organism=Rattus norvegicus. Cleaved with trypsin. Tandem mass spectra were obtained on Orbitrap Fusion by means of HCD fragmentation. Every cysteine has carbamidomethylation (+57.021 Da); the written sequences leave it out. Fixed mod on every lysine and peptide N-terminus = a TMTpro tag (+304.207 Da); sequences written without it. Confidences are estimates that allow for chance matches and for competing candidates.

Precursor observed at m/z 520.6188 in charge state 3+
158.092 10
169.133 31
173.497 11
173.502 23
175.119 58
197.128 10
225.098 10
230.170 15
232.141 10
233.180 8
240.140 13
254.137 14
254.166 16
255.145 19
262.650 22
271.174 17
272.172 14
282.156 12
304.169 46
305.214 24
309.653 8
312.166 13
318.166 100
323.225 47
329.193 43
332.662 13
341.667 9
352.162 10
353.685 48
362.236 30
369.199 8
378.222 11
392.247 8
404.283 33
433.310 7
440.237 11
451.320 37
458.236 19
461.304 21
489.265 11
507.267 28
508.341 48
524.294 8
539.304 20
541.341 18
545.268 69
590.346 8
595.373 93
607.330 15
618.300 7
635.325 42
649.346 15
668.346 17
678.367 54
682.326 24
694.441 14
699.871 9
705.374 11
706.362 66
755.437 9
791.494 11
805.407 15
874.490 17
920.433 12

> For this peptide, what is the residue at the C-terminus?
Arginine, written R.

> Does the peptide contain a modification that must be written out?
No, none.

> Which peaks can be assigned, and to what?
175.119 is y1 +R, 232.141 is y2 +G, 369.199 is y3 +H, 440.237 is y4 +A, 539.304 is y5 +V, 668.346 is y6 +E, 805.407 is y7 +H, 920.433 is y8 +D, 404.283 is b1 +V, 541.341 is b2 +H, 271.174 is b2^2+, 755.437 is b4 +VD, 378.222 is b4^2+, 158.092 is y1-NH3, 874.490 is b5-H2O, 305.214 is intact tag

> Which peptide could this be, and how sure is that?
VHVDHEVAHGR
Probability correct: 0.99
Close rivals: n/a